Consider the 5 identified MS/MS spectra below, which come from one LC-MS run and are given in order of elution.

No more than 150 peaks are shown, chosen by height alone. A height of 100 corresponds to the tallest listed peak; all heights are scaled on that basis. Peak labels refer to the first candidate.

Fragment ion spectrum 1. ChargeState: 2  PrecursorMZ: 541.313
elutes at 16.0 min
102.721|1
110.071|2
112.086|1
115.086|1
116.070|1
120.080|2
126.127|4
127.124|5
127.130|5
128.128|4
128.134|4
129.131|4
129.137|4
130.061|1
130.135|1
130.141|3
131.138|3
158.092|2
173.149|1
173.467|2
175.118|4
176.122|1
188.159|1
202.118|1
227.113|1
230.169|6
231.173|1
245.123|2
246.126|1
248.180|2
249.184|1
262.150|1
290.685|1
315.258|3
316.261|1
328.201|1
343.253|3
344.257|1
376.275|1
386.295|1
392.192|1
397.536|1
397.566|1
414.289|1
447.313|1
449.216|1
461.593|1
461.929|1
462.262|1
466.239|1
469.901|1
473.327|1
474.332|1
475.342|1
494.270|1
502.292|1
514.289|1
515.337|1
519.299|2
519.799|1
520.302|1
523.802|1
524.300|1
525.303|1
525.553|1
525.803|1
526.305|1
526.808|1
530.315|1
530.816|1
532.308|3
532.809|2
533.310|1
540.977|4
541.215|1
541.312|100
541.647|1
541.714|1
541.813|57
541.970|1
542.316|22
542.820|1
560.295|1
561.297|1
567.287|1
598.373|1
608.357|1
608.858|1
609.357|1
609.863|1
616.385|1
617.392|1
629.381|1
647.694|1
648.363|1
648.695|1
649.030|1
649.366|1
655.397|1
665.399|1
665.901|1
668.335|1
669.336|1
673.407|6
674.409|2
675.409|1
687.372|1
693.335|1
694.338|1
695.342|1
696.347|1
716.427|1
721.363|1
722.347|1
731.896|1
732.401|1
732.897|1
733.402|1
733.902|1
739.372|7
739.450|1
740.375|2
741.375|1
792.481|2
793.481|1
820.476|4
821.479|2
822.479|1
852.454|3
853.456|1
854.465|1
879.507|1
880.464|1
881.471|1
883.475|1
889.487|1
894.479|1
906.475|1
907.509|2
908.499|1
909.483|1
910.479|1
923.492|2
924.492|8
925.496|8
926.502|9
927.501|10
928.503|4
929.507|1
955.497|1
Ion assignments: 175.118: y1 +R | 262.150: y2 +S | 466.239: y4 +GF | 567.287: y5 +T | 668.335: y6 +T | 739.372: y7 +A | 343.253: b1 +(tmt)-I | 414.289: b2 +A | 515.337: b3 +T | 616.385: b4 +T | 673.407: b5 +G | 820.476: b6 +F | 907.509: b7 +S | 158.092: y1-NH3 | 245.123: y2-NH3 | 392.192: y3-NH3 | 449.216: y4-NH3 | 721.363: y7-H2O | 722.347: y7-NH3 | 598.373: b4-H2O | 655.397: b5-H2O | 889.487: b7-H2O | 315.258: a1 | 386.295: a2 | 792.481: a6 | 879.507: a7 | 532.308: precursor-H2O²⁺ | 541.312: precursor²⁺ | 112.086: imm R-NH3 | 120.080: imm F | 230.169: intact tag | 126.127: tag reporter | 127.124: tag reporter | 127.130: tag reporter | 128.128: tag reporter | 128.134: tag reporter | 129.131: tag reporter | 129.137: tag reporter | 130.135: tag reporter | 130.141: tag reporter | 131.138: tag reporter | 176.122: y1 isotope | 231.173: intact tag isotope | 246.126: y2-NH3 isotope | 316.261: a1 isotope | 344.257: b1 isotope | 532.809: precursor-H2O²⁺ isotope | 533.310: precursor-H2O²⁺ 2nd isotope | 541.813: precursor²⁺ isotope | 542.316: precursor²⁺ 2nd isotope | 542.820: precursor²⁺ 3rd isotope | 617.392: b4 isotope | 669.336: y6 isotope | 674.409: b5 isotope | 675.409: b5 2nd isotope | 740.375: y7 isotope | 741.375: y7 2nd isotope | 793.481: a6 isotope | 821.479: b6 isotope | 822.479: b6 2nd isotope
Plausible peptides:
1) (tmt)-IATTGFSR - 0.99
Mods: a TMT 6/10/11-plex tag on the N-terminus | Monoisotopic mass: 1080.6130 Da | Source protein: Coronin (CTHT_0070970, G0SFI7)

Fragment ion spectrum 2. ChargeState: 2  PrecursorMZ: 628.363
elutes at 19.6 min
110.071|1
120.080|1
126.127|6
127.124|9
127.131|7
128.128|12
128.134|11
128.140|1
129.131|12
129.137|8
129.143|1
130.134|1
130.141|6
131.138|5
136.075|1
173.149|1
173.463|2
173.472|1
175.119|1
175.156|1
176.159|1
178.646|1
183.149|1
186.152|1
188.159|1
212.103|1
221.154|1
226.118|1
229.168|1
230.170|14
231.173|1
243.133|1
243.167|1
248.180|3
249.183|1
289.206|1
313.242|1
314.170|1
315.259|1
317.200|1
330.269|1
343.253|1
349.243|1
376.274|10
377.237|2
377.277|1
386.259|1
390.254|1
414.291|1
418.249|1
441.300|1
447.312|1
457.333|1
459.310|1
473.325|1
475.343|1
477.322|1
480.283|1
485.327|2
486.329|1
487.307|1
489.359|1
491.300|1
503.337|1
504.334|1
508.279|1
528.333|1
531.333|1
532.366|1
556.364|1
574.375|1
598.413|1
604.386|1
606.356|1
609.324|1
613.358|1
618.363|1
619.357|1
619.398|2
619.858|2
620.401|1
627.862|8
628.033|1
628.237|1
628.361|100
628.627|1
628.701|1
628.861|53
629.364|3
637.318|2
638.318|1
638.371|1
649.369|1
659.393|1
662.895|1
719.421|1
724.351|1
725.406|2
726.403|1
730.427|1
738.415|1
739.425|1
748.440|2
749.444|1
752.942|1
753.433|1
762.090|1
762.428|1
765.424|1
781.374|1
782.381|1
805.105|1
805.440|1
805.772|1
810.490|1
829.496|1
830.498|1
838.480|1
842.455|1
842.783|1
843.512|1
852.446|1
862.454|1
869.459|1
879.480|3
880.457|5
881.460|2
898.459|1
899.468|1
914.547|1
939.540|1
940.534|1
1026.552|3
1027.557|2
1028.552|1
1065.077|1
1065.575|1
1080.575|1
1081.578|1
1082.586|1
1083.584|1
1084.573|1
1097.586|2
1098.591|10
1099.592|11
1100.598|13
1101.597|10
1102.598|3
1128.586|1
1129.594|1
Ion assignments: 376.274: y1 +K(tmt) | 475.343: y2 +V | 532.366: y3 +G | 619.398: y4 +S | 748.440: y5 +E | 879.480: y6 +M | 377.237: b1 +(tmt)-F | 508.279: b2 +M | 637.318: b3 +E | 724.351: b4 +S | 781.374: b5 +G | 457.333: y2-H2O | 730.427: y5-H2O | 862.454: y6-NH3 | 349.243: a1 | 480.283: a2 | 609.324: a3 | 619.357: precursor-H2O²⁺ | 628.361: precursor²⁺ | 120.080: imm F | 230.170: intact tag | 126.127: tag reporter | 127.124: tag reporter | 127.131: tag reporter | 128.128: tag reporter | 128.134: tag reporter | 128.140: tag reporter | 129.131: tag reporter | 129.137: tag reporter | 129.143: tag reporter | 130.134: tag reporter | 130.141: tag reporter | 131.138: tag reporter | 231.173: intact tag isotope | 377.277: y1 isotope | 619.858: precursor-H2O²⁺ isotope | 620.401: y4 isotope | 628.861: precursor²⁺ isotope | 629.364: precursor²⁺ 2nd isotope | 638.318: b3 isotope | 749.444: y5 isotope | 782.381: b5 isotope
Plausible peptides:
1) (tmt)-FMESGVK(tmt) - 0.90
Mods: a TMT 6/10/11-plex tag on the N-terminus and a TMT 6/10/11-plex tag on K7 | Monoisotopic mass: 1254.7048 Da | Source protein: Isoleucine--tRNA ligase, cytoplasmic (CTHT_0007350, G0RYN8)

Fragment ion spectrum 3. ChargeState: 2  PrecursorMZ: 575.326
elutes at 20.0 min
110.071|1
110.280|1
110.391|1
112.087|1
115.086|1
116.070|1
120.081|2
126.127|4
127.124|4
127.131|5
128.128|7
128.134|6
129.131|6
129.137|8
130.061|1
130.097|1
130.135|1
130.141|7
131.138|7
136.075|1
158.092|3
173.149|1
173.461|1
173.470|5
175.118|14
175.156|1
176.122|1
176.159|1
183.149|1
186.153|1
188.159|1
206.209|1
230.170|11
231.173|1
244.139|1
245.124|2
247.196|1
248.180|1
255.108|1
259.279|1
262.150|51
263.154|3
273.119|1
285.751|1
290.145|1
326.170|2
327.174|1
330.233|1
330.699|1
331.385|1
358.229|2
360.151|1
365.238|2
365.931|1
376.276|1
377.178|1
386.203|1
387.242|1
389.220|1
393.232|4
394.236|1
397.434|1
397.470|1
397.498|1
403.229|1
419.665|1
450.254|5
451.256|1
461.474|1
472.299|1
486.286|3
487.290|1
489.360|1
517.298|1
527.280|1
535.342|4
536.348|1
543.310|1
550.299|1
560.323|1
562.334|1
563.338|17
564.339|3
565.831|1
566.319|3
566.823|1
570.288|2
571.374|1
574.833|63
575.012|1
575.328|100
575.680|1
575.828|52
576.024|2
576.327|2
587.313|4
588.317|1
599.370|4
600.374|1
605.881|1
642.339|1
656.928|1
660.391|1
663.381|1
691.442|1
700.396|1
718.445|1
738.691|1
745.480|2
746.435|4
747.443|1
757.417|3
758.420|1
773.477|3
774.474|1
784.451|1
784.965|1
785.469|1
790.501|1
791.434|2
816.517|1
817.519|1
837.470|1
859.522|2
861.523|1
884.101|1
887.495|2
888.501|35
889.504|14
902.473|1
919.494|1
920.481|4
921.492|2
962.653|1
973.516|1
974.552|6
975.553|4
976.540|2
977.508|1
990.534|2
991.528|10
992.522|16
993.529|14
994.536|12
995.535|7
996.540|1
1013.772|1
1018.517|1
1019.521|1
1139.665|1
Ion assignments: 175.118: y1 +R | 262.150: y2 +S | 377.178: y3 +D | 587.313: y5 +PL | 700.396: y6 +L | 757.417: y7 +G | 393.232: b1 +(tmt)-Y | 450.254: b2 +G | 563.338: b3 +L | 660.391: b4 +P | 773.477: b5 +L | 888.501: b6 +D | 158.092: y1-NH3 | 244.139: y2-H2O | 245.124: y2-NH3 | 360.151: y3-NH3 | 570.288: y5-NH3 | 365.238: a1 | 535.342: a3 | 745.480: a5 | 566.319: precursor-H2O²⁺ | 575.328: precursor²⁺ | 326.170: PLD internal | 112.087: imm R-NH3 | 136.075: imm Y | 230.170: intact tag | 126.127: tag reporter | 127.124: tag reporter | 127.131: tag reporter | 128.128: tag reporter | 128.134: tag reporter | 129.131: tag reporter | 129.137: tag reporter | 130.135: tag reporter | 130.141: tag reporter | 131.138: tag reporter | 176.122: y1 isotope | 231.173: intact tag isotope | 263.154: y2 isotope | 327.174: PLD internal isotope | 394.236: b1 isotope | 451.256: b2 isotope | 536.348: a3 isotope | 564.339: b3 isotope | 566.823: precursor-H2O²⁺ isotope | 575.828: precursor²⁺ isotope | 576.327: precursor²⁺ 2nd isotope | 588.317: y5 isotope | 758.420: y7 isotope | 774.474: b5 isotope | 889.504: b6 isotope
Plausible peptides:
1) (tmt)-YGLPLDSR - 0.99
Mods: a TMT 6/10/11-plex tag on the N-terminus | Monoisotopic mass: 1148.6393 Da | Source protein: Glutaminase-like protein (CTHT_0062180, G0SE26)
Probably mixed in: (tmt)-QQLFLDR, 2+, precursor 574.83. Ions: 290.145: y2 | 403.229: y3 | 486.286: b2 | 550.299: y4 | 599.370: b3 | 663.381: y5 | 746.435: b4 | 791.434: y6 | 859.522: b5 | 974.552: b6

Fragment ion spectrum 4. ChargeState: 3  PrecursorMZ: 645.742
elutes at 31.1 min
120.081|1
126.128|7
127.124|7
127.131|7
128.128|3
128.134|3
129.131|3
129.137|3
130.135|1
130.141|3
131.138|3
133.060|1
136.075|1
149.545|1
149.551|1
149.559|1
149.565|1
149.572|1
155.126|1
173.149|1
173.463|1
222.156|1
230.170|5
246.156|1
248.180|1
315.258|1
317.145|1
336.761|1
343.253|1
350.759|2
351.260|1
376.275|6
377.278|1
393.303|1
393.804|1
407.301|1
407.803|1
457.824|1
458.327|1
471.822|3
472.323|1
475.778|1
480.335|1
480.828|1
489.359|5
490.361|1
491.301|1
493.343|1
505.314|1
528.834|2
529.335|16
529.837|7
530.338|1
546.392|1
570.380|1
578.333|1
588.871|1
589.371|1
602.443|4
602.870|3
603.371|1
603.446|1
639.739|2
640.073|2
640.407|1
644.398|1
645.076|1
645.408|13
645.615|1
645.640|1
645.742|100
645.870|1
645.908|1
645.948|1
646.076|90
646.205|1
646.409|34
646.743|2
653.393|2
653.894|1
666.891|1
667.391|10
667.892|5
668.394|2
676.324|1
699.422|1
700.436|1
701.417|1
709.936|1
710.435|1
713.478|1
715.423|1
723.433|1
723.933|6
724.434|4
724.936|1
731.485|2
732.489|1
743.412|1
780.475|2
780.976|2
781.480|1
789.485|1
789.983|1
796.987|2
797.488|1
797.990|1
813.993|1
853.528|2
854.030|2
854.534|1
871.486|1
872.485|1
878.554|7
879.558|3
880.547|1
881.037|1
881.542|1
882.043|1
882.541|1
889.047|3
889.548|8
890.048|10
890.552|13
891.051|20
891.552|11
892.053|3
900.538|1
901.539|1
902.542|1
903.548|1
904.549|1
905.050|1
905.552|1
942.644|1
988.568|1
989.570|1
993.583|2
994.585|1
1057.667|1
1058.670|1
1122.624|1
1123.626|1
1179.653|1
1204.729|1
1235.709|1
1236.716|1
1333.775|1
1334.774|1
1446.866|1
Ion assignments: 376.275: y1 +K(tmt) | 489.359: y2 +L | 602.443: y3 +L | 731.485: y4 +E | 878.554: y5 +F | 993.583: y6 +D | 1122.624: y7 +E | 1235.709: y8 +I | 796.987: y9²⁺ +K(tmt) | 343.253: b1 +(tmt)-L | 350.759: b2²⁺ +K(tmt) | 407.301: b3²⁺ +I | 942.644: b4 +E | 471.822: b4²⁺ | 1057.667: b5 +D | 529.335: b5²⁺ | 1204.729: b6 +F | 602.870: b6²⁺ | 1333.775: b7 +E | 667.391: b7²⁺ | 1446.866: b8 +L | 723.933: b8²⁺ | 780.475: b9²⁺ +L | 713.478: y4-H2O | 715.423: b8-NH3²⁺ | 315.258: a1 | 639.739: precursor-H2O³⁺ | 645.742: precursor³⁺ | 120.081: imm F | 230.170: intact tag | 126.128: tag reporter | 127.124: tag reporter | 127.131: tag reporter | 128.128: tag reporter | 128.134: tag reporter | 129.131: tag reporter | 129.137: tag reporter | 130.135: tag reporter | 130.141: tag reporter | 131.138: tag reporter | 351.260: b2²⁺ isotope | 377.278: y1 isotope | 407.803: b3²⁺ isotope | 472.323: b4²⁺ isotope | 490.361: y2 isotope | 529.837: b5²⁺ isotope | 530.338: b5²⁺ 2nd isotope | 603.371: b6²⁺ isotope | 603.446: y3 isotope | 640.073: precursor-H2O³⁺ isotope | 640.407: precursor-H2O³⁺ 2nd isotope | 667.892: b7²⁺ isotope | 668.394: b7²⁺ 2nd isotope | 724.434: b8²⁺ isotope | 724.936: b8²⁺ 2nd isotope | 732.489: y4 isotope | 780.976: b9²⁺ isotope | 781.480: b9²⁺ 2nd isotope | 797.488: y9²⁺ isotope | 797.990: y9²⁺ 2nd isotope | 879.558: y5 isotope | 994.585: y6 isotope | 1058.670: b5 isotope | 1123.626: y7 isotope | 1236.716: y8 isotope | 1334.774: b7 isotope
Plausible peptides:
1) (tmt)-LK(tmt)IEDFELLK(tmt) - 0.99
Mods: a TMT 6/10/11-plex tag on the N-terminus, a TMT 6/10/11-plex tag on K2 and a TMT 6/10/11-plex tag on K10 | Monoisotopic mass: 1934.2061 Da | Source protein: non-specific serine/threonine protein kinase (CTHT_0035130, G0S6P6)

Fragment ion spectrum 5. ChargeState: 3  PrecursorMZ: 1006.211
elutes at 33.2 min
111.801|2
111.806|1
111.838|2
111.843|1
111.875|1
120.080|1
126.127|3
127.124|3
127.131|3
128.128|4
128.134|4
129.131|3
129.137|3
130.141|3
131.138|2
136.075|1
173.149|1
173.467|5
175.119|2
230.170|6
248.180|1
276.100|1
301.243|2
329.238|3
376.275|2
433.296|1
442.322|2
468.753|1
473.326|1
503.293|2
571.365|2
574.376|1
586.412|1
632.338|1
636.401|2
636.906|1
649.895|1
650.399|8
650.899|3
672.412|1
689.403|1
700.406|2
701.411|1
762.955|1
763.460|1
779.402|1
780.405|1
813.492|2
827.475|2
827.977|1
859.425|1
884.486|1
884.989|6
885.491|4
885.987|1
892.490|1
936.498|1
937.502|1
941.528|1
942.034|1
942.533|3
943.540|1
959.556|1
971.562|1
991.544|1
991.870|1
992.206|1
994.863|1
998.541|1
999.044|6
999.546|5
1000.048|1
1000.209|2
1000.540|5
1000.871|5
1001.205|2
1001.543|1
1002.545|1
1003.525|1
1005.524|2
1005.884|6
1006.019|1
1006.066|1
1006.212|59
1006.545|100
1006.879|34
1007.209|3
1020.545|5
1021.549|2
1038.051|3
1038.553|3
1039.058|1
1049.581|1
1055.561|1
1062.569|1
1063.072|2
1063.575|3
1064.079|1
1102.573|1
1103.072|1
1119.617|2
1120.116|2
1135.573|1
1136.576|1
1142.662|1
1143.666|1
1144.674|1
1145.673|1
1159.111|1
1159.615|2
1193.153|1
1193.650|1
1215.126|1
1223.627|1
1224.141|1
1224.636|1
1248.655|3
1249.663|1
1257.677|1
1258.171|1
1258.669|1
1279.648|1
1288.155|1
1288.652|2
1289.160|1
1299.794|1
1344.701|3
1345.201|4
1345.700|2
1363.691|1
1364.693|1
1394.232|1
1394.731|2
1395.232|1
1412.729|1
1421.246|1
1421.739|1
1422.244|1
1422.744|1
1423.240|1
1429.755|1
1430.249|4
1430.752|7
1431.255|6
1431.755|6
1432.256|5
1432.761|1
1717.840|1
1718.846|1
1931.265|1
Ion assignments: 175.119: y1 +R | 503.293: y4 +QTV | 632.338: y5 +E | 779.402: y6 +F | 892.490: y7 +L | 1020.545: y8 +Q | 1135.573: y9 +D | 1248.655: y10 +I | 1363.691: y11 +D | 1717.840: y14 +PQE | 859.425: y14²⁺ | 1038.051: y15²⁺ +K(tmt) | 1102.573: y16²⁺ +E | 1159.111: y17²⁺ +I | 1223.627: y18²⁺ +E | 1288.155: y19²⁺ +E | 1344.701: y20²⁺ +I | 329.238: b1 +(tmt)-V | 442.322: b2 +I | 571.365: b3 +E | 700.406: b4 +E | 813.492: b5 +I | 942.533: b6 +E | 1299.794: b7 +K(tmt) | 650.399: b7²⁺ | 762.955: b9²⁺ +PQ | 827.475: b10²⁺ +E | 884.989: b11²⁺ +D | 941.528: b12²⁺ +I | 999.044: b13²⁺ +D | 1063.072: b14²⁺ +Q | 1119.617: b15²⁺ +L | 1193.153: b16²⁺ +F | 1257.677: b17²⁺ +E | 1003.525: y8-NH3 | 1215.126: y18-NH3²⁺ | 1279.648: y19-NH3²⁺ | 301.243: a1 | 672.412: a4 | 1000.209: precursor-H2O³⁺ | 1000.540: precursor-NH3³⁺ | 1006.212: precursor³⁺ | 120.080: imm F | 230.170: intact tag | 126.127: tag reporter | 127.124: tag reporter | 127.131: tag reporter | 128.128: tag reporter | 128.134: tag reporter | 129.131: tag reporter | 129.137: tag reporter | 130.141: tag reporter | 131.138: tag reporter | 650.899: b7²⁺ isotope | 701.411: b4 isotope | 763.460: b9²⁺ isotope | 780.405: y6 isotope | 827.977: b10²⁺ isotope | 885.491: b11²⁺ isotope | 885.987: b11²⁺ 2nd isotope | 942.034: b12²⁺ isotope | 943.540: b6 isotope | 999.546: b13²⁺ isotope | 1000.048: b13²⁺ 2nd isotope | 1000.871: precursor-NH3³⁺ isotope | 1001.205: precursor-NH3³⁺ 2nd isotope | 1001.543: precursor-NH3³⁺ 3rd isotope | 1006.545: precursor³⁺ isotope | 1006.879: precursor³⁺ 2nd isotope | 1007.209: precursor³⁺ 3rd isotope | 1021.549: y8 isotope | 1038.553: y15²⁺ isotope | 1039.058: y15²⁺ 2nd isotope | 1063.575: b14²⁺ isotope | 1064.079: b14²⁺ 2nd isotope | 1103.072: y16²⁺ isotope | 1120.116: b15²⁺ isotope | 1136.576: y9 isotope | 1159.615: y17²⁺ isotope | 1193.650: b16²⁺ isotope | 1249.663: y10 isotope | 1258.171: b17²⁺ isotope | 1258.669: b17²⁺ 2nd isotope | 1288.652: y19²⁺ isotope | 1289.160: y19²⁺ 2nd isotope | 1345.201: y20²⁺ isotope | 1345.700: y20²⁺ 2nd isotope | 1364.693: y11 isotope | 1718.846: y14 isotope
Plausible peptides:
1) (tmt)-VIEEIEK(tmt)PQEDIDQLFEQTVR - 0.99
Mods: a TMT 6/10/11-plex tag on the N-terminus and a TMT 6/10/11-plex tag on K7 | Monoisotopic mass: 3015.6170 Da | Source protein: Chitin synthase (CTHT_0051660, G0SDG1)

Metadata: The sample analysed here came from Thermochaetoides thermophila. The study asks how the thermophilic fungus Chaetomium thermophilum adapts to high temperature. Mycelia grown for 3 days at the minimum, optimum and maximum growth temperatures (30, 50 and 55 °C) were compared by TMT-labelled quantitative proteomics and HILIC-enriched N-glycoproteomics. Proteolysis: trypsin. The instrument was Q Exactive Plus, and the fragmentation method was HCD.